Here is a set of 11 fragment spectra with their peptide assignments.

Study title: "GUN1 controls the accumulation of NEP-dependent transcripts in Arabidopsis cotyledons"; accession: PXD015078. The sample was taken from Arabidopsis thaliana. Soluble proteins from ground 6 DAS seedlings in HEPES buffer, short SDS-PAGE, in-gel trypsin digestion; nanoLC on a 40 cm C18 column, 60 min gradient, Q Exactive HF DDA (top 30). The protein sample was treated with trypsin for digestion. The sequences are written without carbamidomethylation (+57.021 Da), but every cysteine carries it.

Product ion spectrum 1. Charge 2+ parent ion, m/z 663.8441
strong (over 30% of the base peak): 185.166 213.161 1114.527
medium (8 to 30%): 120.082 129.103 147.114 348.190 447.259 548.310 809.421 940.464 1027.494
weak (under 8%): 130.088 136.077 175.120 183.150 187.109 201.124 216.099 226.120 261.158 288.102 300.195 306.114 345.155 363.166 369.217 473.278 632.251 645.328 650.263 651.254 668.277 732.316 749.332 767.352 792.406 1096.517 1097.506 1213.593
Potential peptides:
  IVSSMFNTVSNK (0.99)
Cleavages seen: 10 of 11
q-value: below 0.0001
Measured neutral mass: 1325.674 Da
What each peak is: 120.082: immonium F, 129.103: y1-18, 130.088: y1-17, 147.114: y1, 185.166: a2, 187.109: int(VS), 201.124: int(TV), 213.161: b2, 216.099: int(NT), 261.158: y2, 288.102: int(SSM-18), 300.195: b3, 306.114: int(SSM), 348.190: y3, 363.166: int(FNT), 369.217: b4-18, 447.259: y4, 548.310: y5, 645.328: y6-17, 809.421: y7, 940.464: y8, 1027.494: y9, 1096.517: y10-18, 1097.506: y10-17, 1114.527: y10, 1213.593: y11

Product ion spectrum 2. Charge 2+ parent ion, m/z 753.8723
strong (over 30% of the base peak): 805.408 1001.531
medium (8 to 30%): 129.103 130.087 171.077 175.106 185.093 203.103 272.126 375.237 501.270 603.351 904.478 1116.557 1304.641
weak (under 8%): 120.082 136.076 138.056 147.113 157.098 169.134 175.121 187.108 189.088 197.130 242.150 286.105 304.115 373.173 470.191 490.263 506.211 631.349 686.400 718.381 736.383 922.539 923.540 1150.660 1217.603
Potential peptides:
  TTSTDPVSDIDVTR (0.99)
Cleavages seen: 11 of 13
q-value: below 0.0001
Measured neutral mass: 1505.730 Da
What each peak is: 169.134: int(PV-28), 171.077: int(TS-18), 175.106: a2, 175.121: y1, 185.093: b2-18, 187.108: int(VS), 189.088: int(TS), 197.130: int(PV), 203.103: b2, 272.126: b3-18, 286.105: int(STD-18), 304.115: int(STD), 373.173: b4-18, 375.237: y3, 490.263: y4, 501.270: y9^2, 506.211: b5, 603.351: y5, 718.381: y6, 805.408: y7, 904.478: y8, 1001.531: y9, 1116.557: y10, 1217.603: y11, 1304.641: y12

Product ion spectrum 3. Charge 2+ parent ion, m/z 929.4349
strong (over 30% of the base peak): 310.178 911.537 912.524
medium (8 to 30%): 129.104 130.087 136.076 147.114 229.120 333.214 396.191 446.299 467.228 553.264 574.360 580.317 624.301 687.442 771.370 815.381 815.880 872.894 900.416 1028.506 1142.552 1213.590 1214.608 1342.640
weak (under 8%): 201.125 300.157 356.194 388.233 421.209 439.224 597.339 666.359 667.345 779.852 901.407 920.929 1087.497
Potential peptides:
  IDASEEANKEFANEYK (0.99)
Cleavages seen: 14 of 15
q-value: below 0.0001
Measured neutral mass: 1856.855 Da
What each peak is: 129.104: y1-18, 130.087: y1-17, 136.076: immonium Y, 147.114: y1, 201.125: a2, 229.120: b2, 300.157: b3, 310.178: y2, 421.209: y3-18, 439.224: y3, 553.264: y4, 624.301: y5, 771.370: y6, 779.852: y13^2, 815.381: y14^2, 815.880: y14^2 isotope, 872.894: y15^2, 900.416: y7, 920.929: prec-17^2, 1028.506: y8, 1087.497: b10, 1142.552: y9, 1213.590: y10, 1342.640: y11

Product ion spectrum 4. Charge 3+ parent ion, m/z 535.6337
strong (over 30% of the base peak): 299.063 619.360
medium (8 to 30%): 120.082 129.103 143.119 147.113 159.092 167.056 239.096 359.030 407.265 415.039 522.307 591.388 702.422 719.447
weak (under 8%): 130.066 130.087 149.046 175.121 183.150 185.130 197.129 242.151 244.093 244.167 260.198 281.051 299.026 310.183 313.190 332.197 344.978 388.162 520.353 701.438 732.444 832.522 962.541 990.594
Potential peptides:
  NSWAGVSALQALFIK (0.99)
Cleavages seen: 9 of 14
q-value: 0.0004
Measured neutral mass: 1603.879 Da
What each peak is: 120.082: immonium F, 129.103: y1-18, 130.087: y1-17, 147.113: y1, 159.092: immonium W, 260.198: y2, 313.190: int(ALQ), 332.197: int(ALF), 388.162: b3, 407.265: y3, 520.353: y4, 591.388: y5, 702.422: y6-17, 719.447: y6, 832.522: y7, 990.594: y9

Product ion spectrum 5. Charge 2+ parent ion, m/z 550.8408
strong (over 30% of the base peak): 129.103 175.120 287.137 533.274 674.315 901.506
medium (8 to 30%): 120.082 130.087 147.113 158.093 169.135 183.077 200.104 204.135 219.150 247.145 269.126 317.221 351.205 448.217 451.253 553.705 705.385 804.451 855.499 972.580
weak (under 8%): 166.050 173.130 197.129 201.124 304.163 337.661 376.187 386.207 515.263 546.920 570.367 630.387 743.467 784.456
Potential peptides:
  KTQLVVDAVK (0.90)
Cleavages seen: 7 of 9
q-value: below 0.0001
Measured neutral mass: 1099.667 Da
What each peak is: 129.103: y1-18, 130.087: y1-17, 147.113: y1, 317.221: y3, 570.367: b5, 630.387: y6, 743.467: y7, 784.456: b7, 855.499: b8, 972.580: y9

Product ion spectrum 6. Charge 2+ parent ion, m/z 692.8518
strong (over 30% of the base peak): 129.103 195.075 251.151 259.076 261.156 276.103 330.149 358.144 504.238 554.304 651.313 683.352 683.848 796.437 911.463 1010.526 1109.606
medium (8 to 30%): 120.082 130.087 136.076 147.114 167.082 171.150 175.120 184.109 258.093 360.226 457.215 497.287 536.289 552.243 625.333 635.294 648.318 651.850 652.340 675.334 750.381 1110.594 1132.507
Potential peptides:
  QM(ox)VVDIEGHVNK (0.99)
Cleavages seen: 10 of 11
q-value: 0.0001
Measured neutral mass: 1383.689 Da
What each peak is: 129.103: y1-18, 130.087: y1-17, 147.114: y1, 258.093: b2-18, 259.076: b2-17, 261.156: y2, 276.103: b2, 358.144: b3-17, 360.226: y3, 457.215: b4-17, 497.287: y4, 504.238: b9-18^2, 554.304: y5, 683.352: y6, 683.848: prec-18^2, 796.437: y7, 911.463: y8, 1010.526: y9, 1109.606: y10

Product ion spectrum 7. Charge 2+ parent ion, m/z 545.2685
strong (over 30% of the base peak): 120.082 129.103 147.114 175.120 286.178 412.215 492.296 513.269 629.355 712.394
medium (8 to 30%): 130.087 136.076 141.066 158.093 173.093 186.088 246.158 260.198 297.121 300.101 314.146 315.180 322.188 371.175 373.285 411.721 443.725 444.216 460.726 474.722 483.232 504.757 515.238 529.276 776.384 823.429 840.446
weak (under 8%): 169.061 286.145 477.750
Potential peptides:
  ANQM(ox)HGLFR (0.99)
Cleavages seen: 6 of 8
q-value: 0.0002
Measured neutral mass: 1088.522 Da
What each peak is: 120.082: immonium F, 158.093: a2, 169.061: b2-17, 175.120: y1, 186.088: b2, 297.121: b3-17, 314.146: b3, 315.180: y5^2, 322.188: y2, 444.216: y7-17^2, 492.296: y4, 513.269: prec-64^2, 629.355: y5, 712.394: y6-64, 776.384: y6, 840.446: y7-64

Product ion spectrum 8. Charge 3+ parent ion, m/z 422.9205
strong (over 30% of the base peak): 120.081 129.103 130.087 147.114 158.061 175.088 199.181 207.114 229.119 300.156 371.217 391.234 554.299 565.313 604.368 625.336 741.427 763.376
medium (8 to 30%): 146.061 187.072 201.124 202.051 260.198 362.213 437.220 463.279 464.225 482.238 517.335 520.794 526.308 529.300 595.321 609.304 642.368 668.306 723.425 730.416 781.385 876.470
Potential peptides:
  IIDAIHSGSLLK (0.99)
Cleavages seen: 7 of 11
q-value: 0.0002
Measured neutral mass: 1265.740 Da
What each peak is: 129.103: y1-18, 130.087: y1-17, 147.114: y1, 187.072: int(DA), 199.181: a2, 201.124: int(SL), 229.119: int(ID), 260.198: y2, 300.156: int(IDA), 362.213: y7-18^2, 371.217: y7^2, 463.279: y9^2, 517.335: y5, 520.794: y10^2, 604.368: y6, 741.427: y7

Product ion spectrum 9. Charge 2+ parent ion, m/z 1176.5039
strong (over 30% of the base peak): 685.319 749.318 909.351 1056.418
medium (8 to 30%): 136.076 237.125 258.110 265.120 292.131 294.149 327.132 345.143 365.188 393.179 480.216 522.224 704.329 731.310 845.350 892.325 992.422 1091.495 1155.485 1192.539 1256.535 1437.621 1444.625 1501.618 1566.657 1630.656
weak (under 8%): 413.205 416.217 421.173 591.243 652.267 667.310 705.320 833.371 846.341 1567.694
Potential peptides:
  TYQESLEGGMTVFCPGDDAM(ox)K (0.99)
Cleavages seen: 14 of 20
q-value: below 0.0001
Measured neutral mass: 2350.993 Da
What each peak is: 136.076: immonium Y, 237.125: a2, 258.110: int(QE), 265.120: b2, 292.131: int(YQ), 294.149: y2, 327.132: int(QES-18), 345.143: int(QES), 365.188: y3, 393.179: b3, 416.217: y4-64, 421.173: int(YQE), 480.216: y4, 522.224: b4, 591.243: b5-18, 652.267: y6, 685.319: y7-64, 704.329: b6-18, 705.320: b6-17, 731.310: y7-18, 749.318: y7, 833.371: b7-18, 845.350: y8-64, 892.325: y8-17, 909.351: y8, 992.422: y9-64, 1056.418: y9, 1091.495: y10-64, 1155.485: y10, 1192.539: y11-64, 1256.535: y11, 1437.621: y14-64, 1501.618: y14, 1566.657: y15-64, 1630.656: y15

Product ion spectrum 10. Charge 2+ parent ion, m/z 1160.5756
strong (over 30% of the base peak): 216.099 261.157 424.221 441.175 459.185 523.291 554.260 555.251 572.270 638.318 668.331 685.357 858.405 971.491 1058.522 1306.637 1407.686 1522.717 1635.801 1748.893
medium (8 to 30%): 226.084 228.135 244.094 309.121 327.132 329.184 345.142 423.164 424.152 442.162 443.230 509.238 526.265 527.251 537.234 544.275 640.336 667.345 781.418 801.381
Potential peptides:
  ENTNIIIDTFTSLGYDVYGGK (0.99)
Cleavages seen: 16 of 20
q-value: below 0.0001
Organism: Arabidopsis thaliana
Measured neutral mass: 2319.137 Da
What each peak is: 216.099: a2, 226.084: b2-18, 228.135: int(NI), 244.094: b2, 261.157: y3, 327.132: b3-18, 329.184: int(TNI), 345.142: b3, 424.221: y4, 441.175: b4-18, 442.162: b4-17, 443.230: int(NTNI), 459.185: b4, 523.291: y5, 544.275: a5, 554.260: b5-18, 572.270: b5, 638.318: y6, 667.345: b6-18, 668.331: b6-17, 685.357: b6, 781.418: b7-17, 801.381: y7, 858.405: y8, 971.491: y9, 1058.522: y10, 1306.637: y12, 1407.686: y13, 1522.717: y14, 1635.801: y15, 1748.893: y16

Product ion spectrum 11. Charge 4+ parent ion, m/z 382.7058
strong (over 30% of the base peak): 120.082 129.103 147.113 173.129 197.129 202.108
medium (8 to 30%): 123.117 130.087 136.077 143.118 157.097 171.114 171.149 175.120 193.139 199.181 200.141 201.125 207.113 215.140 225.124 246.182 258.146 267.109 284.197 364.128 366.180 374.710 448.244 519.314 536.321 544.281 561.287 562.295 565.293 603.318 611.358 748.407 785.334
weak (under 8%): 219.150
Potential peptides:
  ELGVSFFHHEVVK (0.99)
Cleavages seen: 7 of 12
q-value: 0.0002
Measured neutral mass: 1526.794 Da
What each peak is: 120.082: immonium F, 129.103: y1-18, 130.087: y1-17, 147.113: y1, 173.129: y3^2, 215.140: a2, 225.124: b2-18, 246.182: y2, 366.180: int(HEV), 374.710: y6^2, 448.244: y7^2, 565.293: y9^2, 611.358: y5, 748.407: y6